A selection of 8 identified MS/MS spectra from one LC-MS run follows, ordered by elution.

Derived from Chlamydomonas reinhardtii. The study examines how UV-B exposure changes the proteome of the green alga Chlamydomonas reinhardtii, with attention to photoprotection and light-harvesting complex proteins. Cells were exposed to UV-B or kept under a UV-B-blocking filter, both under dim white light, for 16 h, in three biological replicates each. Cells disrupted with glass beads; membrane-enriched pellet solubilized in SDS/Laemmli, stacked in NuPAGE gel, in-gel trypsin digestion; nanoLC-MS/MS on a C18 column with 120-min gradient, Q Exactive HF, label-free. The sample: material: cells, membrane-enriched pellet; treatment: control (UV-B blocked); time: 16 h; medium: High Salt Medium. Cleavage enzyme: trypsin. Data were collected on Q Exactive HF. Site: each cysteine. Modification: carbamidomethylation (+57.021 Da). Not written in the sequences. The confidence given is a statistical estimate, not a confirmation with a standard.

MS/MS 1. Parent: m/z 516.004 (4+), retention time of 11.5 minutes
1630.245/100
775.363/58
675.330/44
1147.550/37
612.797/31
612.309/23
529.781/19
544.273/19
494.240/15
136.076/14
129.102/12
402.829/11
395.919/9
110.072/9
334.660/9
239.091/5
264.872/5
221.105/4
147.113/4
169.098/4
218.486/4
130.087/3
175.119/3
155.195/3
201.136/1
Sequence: APRPNEQHGVHYYYTTK, 0.90
Ion assignments: 110.072 (Imm-H), 129.102 (y1-H2O), 130.087 (y1-NH3), 136.076 (Imm-Y), 147.113 (y1), 169.098 (b2), 494.240 (b9++), 612.309 (b11++), 675.330 (y5), 775.363 (b13++)

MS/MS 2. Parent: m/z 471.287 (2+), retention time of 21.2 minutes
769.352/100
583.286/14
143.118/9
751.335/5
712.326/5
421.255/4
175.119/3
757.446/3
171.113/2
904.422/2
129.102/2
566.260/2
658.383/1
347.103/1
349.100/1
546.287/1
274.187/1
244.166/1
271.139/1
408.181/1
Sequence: LAVETLAPK, 0.90
Ion assignments: 129.102 (y1-H2O), 244.166 (y2), 658.383 (y6), 757.446 (y7)

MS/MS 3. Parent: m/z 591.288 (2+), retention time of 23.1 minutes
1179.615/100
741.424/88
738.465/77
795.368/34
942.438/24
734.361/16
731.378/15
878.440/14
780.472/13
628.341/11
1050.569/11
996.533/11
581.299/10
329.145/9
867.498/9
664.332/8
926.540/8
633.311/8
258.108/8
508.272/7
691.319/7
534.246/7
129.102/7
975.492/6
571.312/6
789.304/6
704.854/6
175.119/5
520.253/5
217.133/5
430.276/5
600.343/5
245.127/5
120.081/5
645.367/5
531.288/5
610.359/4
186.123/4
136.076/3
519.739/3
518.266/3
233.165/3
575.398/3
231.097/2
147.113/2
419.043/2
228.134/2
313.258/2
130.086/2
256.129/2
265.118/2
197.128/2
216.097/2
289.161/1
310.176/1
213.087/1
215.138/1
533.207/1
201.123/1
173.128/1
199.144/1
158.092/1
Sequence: AAPFMEAM(ox)VAK, 0.90
Ion assignments: 120.081 (Imm-F), 129.102 (y1-H2O), 130.086 (y1-NH3), 147.113 (y1), 201.123 (y2-NH3), 518.266 (y5-NH3), 520.253 (y9++), 664.332 (y6), 731.378 (y7-CH4SO), 795.368 (y7), 878.440 (y8-CH4SO), 942.438 (y8), 975.492 (y9-CH4SO)

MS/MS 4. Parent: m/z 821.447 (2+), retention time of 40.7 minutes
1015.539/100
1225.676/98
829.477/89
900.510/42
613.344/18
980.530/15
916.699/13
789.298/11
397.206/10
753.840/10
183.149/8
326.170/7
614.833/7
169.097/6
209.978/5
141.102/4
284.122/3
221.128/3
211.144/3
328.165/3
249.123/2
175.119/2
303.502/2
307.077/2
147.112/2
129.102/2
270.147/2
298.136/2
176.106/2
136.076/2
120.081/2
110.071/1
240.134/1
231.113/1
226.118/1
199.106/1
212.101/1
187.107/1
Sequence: FTPAPIDAPTSANLVK, 0.90
Ion assignments: 120.081 (Imm-F), 129.102 (y1-H2O), 141.102 (internal PA-CO), 147.112 (y1), 169.097 (internal PA), 183.149 (internal PI-CO), 199.106 (internal TP), 211.144 (internal PI), 221.128 (a2), 231.113 (b2-H2O), 249.123 (b2), 270.147 (internal TPA), 284.122 (internal DAP), 326.170 (internal PID), 328.165 (b3-H2O), 397.206 (internal APID), 613.344 (y12++), 829.477 (y8), 900.510 (y9), 1015.539 (y10), 1225.676 (y12)

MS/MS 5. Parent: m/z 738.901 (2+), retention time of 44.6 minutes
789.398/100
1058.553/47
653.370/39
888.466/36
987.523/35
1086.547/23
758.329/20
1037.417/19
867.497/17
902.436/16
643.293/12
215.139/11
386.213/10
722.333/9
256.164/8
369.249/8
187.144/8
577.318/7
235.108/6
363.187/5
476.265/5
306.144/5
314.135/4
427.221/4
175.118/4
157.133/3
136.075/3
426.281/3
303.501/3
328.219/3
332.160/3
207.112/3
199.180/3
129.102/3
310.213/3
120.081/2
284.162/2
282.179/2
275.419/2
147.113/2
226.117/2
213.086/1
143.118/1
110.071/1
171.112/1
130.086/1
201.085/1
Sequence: ALAYAVVPDTITDK, 0.99
Ion assignments: 129.102 (y1-H2O), 130.086 (y1-NH3), 136.075 (Imm-Y), 143.118 (internal AV-CO), 147.113 (y1), 157.133 (a2), 171.112 (internal AV), 187.144 (internal TI-CO), 207.112 (internal AY-CO), 213.086 (internal PD), 215.139 (internal TI), 235.108 (internal AY), 256.164 (b3), 306.144 (internal AYA), 314.135 (internal PDT), 363.187 (y3), 427.221 (internal PDTI), 476.265 (y4), 577.318 (y5), 643.293 (internal PDTITD), 789.398 (y7), 888.466 (y8)

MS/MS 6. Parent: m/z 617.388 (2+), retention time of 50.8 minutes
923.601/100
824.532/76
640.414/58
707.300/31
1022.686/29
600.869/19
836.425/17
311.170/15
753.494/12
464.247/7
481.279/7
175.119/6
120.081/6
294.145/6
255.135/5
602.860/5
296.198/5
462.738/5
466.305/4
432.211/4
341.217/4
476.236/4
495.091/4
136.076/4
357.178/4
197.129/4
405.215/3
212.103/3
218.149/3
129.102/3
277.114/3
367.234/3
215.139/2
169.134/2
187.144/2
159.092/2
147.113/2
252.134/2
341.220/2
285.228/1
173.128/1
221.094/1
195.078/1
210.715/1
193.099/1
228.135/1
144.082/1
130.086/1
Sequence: NPVVAIPVVVAR, 0.99
Ion assignments: 169.134 (internal PV-CO), 175.119 (y1), 195.078 (b2-NH3), 197.129 (internal PV), 212.103 (b2), 294.145 (b3-NH3), 296.198 (internal PVV), 311.170 (b3), 367.234 (internal PVVA), 464.247 (b5-NH3), 466.305 (internal PVVVA), 481.279 (b5), 640.414 (y6), 753.494 (y7), 824.532 (y8), 923.601 (y9), 1022.686 (y10)

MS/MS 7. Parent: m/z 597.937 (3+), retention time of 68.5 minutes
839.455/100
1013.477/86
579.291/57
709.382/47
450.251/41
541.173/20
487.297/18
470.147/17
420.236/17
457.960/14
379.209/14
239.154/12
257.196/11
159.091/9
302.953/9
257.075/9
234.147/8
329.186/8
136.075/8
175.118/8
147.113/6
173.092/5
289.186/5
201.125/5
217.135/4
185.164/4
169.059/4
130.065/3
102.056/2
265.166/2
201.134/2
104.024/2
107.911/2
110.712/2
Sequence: EGGEDYKTFWEAFGR, 0.90
Ion assignments: 102.056 (a1), 136.075 (Imm-Y), 159.091 (Imm-W), 169.059 (b2-H2O), 175.118 (y1), 379.209 (y3), 450.251 (y4), 470.147 (b5-H2O), 579.291 (y5), 1013.477 (y8)

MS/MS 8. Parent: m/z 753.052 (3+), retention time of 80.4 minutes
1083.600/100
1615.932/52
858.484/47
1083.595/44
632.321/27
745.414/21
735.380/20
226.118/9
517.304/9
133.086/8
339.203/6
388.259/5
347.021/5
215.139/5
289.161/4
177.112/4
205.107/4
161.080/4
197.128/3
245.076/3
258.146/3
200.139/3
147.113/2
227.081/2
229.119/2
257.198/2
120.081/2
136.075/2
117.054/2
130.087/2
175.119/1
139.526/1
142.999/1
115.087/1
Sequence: ELAGCDNITISPQLLDELQK, 0.90
Ion assignments: 130.087 (y1-NH3), 147.113 (y1), 215.139 (a2), 226.118 (internal PQ), 229.119 (internal LD), 245.076 (internal DE), 258.146 (y2-NH3), 339.203 (internal PQL), 388.259 (y3), 517.304 (y4), 632.321 (y5), 745.414 (y6), 858.484 (y7), 1083.600 (y9)